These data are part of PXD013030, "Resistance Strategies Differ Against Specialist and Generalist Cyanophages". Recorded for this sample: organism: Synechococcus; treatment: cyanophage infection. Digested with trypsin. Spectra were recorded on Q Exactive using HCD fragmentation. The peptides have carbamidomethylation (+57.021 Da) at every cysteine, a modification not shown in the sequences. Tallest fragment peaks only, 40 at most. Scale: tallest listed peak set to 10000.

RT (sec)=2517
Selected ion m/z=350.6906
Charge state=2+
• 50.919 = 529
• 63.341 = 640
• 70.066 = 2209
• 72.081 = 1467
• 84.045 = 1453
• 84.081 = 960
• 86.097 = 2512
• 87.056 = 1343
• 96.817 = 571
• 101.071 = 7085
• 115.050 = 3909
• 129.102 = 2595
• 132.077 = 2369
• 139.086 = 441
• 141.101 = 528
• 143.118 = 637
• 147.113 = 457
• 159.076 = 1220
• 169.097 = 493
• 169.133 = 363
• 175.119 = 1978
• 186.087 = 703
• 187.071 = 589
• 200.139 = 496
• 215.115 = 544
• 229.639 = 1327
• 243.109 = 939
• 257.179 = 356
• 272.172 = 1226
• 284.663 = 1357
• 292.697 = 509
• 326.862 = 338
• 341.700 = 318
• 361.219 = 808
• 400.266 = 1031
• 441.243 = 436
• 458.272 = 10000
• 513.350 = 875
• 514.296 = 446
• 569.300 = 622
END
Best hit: GGQPSVR
ID confidence: 90%
Other candidates: none found
Formula: C28H49N11O10
Calculated mass: 699.3664 Da
Precursor mass error: +0.4 ppm
Share of listed intensity explained: 64%
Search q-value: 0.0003
Neutral mass: 699.367 Da
Order not shown by the fragments: S5-V6
Fragment assignments: 70.066 (P immonium), 72.081 (V immonium), 84.045 (Q-NH3 immonium), 87.056 (a2), 101.071 (Q immonium), 115.050 (b2), 175.119 (y1), 186.087 (internal-GQ), 215.115 (a3), 229.639 (y4++), 243.109 (b3), 284.663 (y5-H2O++), 361.219 (y3), 441.243 (y4-NH3), 458.272 (y4), 569.300 (y5-NH3)